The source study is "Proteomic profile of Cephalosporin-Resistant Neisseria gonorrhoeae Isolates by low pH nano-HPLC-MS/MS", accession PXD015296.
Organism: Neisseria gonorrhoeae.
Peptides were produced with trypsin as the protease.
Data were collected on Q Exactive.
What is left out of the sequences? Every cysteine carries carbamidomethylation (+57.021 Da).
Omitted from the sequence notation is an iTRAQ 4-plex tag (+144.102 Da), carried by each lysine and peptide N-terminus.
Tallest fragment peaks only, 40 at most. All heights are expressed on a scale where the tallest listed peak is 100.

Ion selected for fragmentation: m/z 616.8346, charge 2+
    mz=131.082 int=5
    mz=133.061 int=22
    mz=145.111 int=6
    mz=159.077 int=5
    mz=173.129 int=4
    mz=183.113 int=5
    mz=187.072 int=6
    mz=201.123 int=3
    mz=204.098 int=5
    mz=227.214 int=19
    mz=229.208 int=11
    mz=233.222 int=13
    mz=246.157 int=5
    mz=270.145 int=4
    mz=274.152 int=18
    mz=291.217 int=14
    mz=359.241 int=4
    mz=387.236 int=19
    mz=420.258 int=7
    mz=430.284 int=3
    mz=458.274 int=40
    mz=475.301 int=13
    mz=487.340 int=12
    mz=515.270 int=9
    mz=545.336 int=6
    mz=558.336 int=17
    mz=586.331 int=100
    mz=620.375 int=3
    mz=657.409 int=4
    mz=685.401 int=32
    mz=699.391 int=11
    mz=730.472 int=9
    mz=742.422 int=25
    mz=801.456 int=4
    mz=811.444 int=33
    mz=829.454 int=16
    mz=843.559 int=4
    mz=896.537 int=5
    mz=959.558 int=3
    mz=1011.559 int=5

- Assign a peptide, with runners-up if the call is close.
  EIAQVGSISAN
Probability: 99%

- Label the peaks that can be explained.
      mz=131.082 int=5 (int(SA-CO))
    mz=133.061 int=22 (y1)
    mz=145.111 int=6 (n/a)
    mz=159.077 int=5 (int(SA))
    mz=173.129 int=4 (int(SI-CO))
    mz=183.113 int=5 (int(SI-H2O))
    mz=187.072 int=6 (y2-NH3)
    mz=201.123 int=3 (int(SI))
    mz=204.098 int=5 (y2)
    mz=227.214 int=19 (n/a)
    mz=229.208 int=11 (n/a)
    mz=233.222 int=13 (n/a)
    mz=246.157 int=5 (a1)
    mz=270.145 int=4 (n/a)
    mz=274.152 int=18 (b1)
    mz=291.217 int=14 (n/a)
    mz=359.241 int=4 (a2)
    mz=387.236 int=19 (b2)
    mz=420.258 int=7 (n/a)
    mz=430.284 int=3 (n/a)
    mz=458.274 int=40 (b3)
    mz=475.301 int=13 (n/a)
    mz=487.340 int=12 (n/a)
    mz=515.270 int=9 (n/a)
    mz=545.336 int=6 (n/a)
    mz=558.336 int=17 (a4)
    mz=586.331 int=100 (b4)
    mz=620.375 int=3 (n/a)
    mz=657.409 int=4 (a5)
    mz=685.401 int=32 (b5)
    mz=699.391 int=11 (n/a)
    mz=730.472 int=9 (n/a)
    mz=742.422 int=25 (b6)
    mz=801.456 int=4 (a7)
    mz=811.444 int=33 (b7-H2O)
    mz=829.454 int=16 (b7)
    mz=843.559 int=4 (n/a)
    mz=896.537 int=5 (n/a)
    mz=959.558 int=3 (n/a)
    mz=1011.559 int=5 (b9-H2O)

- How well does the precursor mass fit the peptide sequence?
  The deviation from the calculated m/z of 616.8338 is +1.3 ppm.

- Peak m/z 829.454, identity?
  m/z 829.454 is due to b7, that is, the first 7 residues (EIAQVGS), charge 1+.

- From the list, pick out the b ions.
  b1, b2, b3, b4, b5, b6 and b7.